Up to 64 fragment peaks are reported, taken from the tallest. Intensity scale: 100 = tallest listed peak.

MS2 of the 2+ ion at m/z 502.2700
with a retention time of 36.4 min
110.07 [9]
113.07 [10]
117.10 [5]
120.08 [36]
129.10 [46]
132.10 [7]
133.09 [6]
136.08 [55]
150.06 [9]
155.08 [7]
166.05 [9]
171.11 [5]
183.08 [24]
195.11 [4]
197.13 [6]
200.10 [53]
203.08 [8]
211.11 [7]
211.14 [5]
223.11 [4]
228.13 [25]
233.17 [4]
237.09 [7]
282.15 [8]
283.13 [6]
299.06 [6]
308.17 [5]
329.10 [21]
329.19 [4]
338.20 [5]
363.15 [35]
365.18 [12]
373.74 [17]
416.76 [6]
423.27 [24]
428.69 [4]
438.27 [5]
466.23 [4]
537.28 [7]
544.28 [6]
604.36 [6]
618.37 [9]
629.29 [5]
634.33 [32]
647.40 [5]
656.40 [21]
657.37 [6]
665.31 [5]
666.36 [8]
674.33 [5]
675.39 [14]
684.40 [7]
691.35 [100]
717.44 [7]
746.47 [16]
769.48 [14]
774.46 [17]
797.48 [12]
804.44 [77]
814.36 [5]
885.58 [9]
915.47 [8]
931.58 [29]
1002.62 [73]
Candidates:
1) AQIGPARSGF [99%]
PTMs: none
Molecular formula: C44H70N14O13
Error: +0.8 ppm
Intensity explained: 34%
Cleavages seen: 5 of 9
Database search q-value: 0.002
Measured neutral mass: 1002.525 Da
Residues the ladder does not order: A1-Q2, A6-S8, G9-F10
Peak assignments: 120.08 (imm(F)) | 183.08 (b2-NH3) | 200.10 (b2) | 223.11 (y2) | 537.28 (y5) | 634.33 (y6) | 674.33 (y7-NH3) | 691.35 (y7) | 804.44 (y8) | 915.47 (y9-NH3)

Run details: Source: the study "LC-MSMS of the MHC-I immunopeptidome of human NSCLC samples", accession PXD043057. Sample origin: Homo sapiens. No protease step here; the peptides were measured undigested. The spectra were recorded on orbitrap.